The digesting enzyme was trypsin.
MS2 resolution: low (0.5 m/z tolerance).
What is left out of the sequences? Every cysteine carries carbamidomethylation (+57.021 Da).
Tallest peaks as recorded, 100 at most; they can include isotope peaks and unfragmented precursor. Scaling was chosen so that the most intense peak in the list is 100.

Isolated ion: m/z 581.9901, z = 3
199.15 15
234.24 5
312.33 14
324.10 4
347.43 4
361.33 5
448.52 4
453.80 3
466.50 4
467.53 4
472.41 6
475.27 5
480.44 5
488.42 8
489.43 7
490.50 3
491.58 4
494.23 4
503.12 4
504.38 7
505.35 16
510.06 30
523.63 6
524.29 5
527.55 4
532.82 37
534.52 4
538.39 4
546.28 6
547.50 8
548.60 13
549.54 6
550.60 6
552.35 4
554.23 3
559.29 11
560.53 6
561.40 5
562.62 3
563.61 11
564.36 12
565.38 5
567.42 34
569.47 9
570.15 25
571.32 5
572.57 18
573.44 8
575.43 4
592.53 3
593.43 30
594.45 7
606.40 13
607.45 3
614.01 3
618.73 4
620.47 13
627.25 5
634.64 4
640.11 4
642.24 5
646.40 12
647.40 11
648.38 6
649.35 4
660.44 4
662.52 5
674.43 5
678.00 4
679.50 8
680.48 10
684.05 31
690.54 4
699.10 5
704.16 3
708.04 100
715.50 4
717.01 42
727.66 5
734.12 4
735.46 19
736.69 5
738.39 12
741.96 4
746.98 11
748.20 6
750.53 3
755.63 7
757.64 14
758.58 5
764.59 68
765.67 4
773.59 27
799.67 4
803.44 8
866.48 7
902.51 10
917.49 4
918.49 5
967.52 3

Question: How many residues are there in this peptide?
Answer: It contains 17 residues.

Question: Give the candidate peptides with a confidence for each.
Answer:
1. VVLPALSPTMETGTISK, 99%

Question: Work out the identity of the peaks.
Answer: 234.24 y2, 505.35 y5, 606.40 y6, 735.46 y7, 866.48 y8, 967.52 y9, 532.82 y10^2, 717.01 y14^2, 773.59 y15^2, 199.15 b2, 312.33 b3, 480.44 b5, 593.43 b6, 680.48 b7, 570.15 b11^2, 620.47 b12^2, 567.42 y11-H2O^2, 708.04 y14-H2O^2, 764.59 y15-H2O^2, 746.98 b15-H2O^2, 594.45 b6+i, 607.45 y6+i

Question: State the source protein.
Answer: Acetyltransferase component of pyruvate dehydrogenase complex (A0A8W8MV80), residues 109 to 125; the same sequence is also encoded elsewhere (other genes: 2).